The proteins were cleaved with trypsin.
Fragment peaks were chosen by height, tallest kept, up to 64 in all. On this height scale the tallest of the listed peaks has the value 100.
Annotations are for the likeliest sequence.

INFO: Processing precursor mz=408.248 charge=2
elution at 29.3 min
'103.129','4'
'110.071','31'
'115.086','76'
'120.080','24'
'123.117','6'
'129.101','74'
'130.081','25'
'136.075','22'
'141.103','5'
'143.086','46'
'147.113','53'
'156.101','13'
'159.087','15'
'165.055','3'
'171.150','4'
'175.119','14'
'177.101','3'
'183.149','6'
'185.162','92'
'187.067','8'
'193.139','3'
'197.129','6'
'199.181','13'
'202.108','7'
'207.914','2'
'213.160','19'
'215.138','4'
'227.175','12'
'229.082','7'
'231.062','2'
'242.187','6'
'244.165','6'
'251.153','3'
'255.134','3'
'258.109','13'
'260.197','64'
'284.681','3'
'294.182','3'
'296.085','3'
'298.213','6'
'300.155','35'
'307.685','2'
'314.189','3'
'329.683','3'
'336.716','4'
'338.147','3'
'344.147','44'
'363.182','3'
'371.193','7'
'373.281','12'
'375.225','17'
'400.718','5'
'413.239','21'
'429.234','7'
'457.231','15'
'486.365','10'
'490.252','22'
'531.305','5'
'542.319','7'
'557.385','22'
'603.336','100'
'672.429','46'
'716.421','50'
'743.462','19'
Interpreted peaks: 147.113: y(1), 260.197: y(2), 375.225: y(3), 490.252: y(4), 603.336: y(5), 716.421: y(6), 213.160: b(2), 129.101: y(1)-H2O, 242.187: y(2)-H2O, 344.147: int(LDD), 457.231: int(LLDD)
Interpretation: VLLDDLK
Estimated confidence: 0.99
Mods: none
Calculated monoisotopic mass: 814.4800 Da
Bonds covered: 6 of 6
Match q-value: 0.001
Residues the ladder does not order: none